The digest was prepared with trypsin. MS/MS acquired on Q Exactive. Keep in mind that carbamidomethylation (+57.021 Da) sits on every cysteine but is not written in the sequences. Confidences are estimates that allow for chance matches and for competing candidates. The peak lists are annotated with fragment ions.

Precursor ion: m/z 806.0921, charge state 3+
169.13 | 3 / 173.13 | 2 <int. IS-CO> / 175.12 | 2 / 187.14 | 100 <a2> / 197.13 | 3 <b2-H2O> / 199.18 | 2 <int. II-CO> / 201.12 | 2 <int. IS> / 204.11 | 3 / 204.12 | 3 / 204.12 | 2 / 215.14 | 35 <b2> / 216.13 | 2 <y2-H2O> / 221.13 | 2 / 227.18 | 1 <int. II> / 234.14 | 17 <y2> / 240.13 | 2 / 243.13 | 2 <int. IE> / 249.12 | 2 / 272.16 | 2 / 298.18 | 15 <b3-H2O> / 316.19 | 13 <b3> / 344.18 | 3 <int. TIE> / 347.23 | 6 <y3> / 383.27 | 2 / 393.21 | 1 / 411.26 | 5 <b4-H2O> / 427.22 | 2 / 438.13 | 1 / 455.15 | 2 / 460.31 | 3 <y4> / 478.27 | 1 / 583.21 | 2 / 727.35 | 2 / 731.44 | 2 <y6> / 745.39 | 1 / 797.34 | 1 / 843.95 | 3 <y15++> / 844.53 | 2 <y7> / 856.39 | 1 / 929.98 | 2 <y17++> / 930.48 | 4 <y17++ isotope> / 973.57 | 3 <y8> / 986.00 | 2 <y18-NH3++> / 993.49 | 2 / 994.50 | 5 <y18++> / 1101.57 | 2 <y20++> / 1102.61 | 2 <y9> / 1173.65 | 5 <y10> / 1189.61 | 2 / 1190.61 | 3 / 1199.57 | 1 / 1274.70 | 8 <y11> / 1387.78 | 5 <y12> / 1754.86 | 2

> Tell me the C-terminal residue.
Lysine [K].

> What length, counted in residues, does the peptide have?
The peptide is 22 residues long.

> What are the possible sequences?
TITIEGDGNQLTAEELRDIISK 0.99